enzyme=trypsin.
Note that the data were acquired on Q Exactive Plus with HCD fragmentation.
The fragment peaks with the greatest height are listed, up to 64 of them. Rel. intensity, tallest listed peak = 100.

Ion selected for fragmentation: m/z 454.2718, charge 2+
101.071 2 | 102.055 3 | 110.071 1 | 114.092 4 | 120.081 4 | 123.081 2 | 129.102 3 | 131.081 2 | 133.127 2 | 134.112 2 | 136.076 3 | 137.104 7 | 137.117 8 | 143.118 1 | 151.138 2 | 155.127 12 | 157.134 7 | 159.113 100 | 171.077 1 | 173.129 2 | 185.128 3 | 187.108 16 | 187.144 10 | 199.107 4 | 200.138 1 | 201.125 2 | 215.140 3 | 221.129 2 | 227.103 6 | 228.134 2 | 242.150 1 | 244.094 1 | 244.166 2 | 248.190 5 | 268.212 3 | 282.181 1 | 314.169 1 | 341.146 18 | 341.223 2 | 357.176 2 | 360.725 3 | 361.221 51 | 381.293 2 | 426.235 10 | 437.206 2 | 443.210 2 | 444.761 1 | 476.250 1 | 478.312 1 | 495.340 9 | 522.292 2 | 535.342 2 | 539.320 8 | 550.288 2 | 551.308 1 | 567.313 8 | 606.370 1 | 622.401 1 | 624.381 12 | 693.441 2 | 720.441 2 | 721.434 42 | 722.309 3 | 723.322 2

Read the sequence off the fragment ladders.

Precursor m/z 454.2718 at 2+ works out to 906.529 Da neutral mass.

Reading from the C-terminal end, the y series starts at water plus a proton (19.018):
y1 155.127: +136.109 = K(+8.01)
y2 268.212: +113.085 = L/I
y3 381.293: +113.081 = L/I
y4 495.340: +114.047 = N
y5 624.381: +129.041 = E
y6 721.434: +97.053 = P
Between the last y ion and the whole peptide (MH+): 186.10 = perhaps S + V (order unknown)

What the steps support is <gap 186.10>PENLLK[Label:13C(6)15N(2)]; they leave the rest open. L = Leu or Ile.

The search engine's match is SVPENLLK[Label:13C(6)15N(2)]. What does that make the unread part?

186.10 = SV (calculated 186.100)
Total: 906.527 Da calculated, 906.529 Da from the precursor.

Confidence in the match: very strong, 99%
Peak identities: 155.13: y1; 268.21: y2; 381.29: y3; 495.34: y4; 624.38: y5; 721.43: y6; 361.22: y6++; 187.11: b2; 137.12: y1-H2O; 478.31: y4-NH3; 606.37: y5-H2O; 159.11: a2; 199.11: internal PE-CO; 200.14: internal NL-CO; 227.10: internal PE; 228.13: internal NL; 244.09: internal EN; 341.15: internal PEN; 357.18: internal ENL; 567.31: internal PENLL; 102.06: immonium E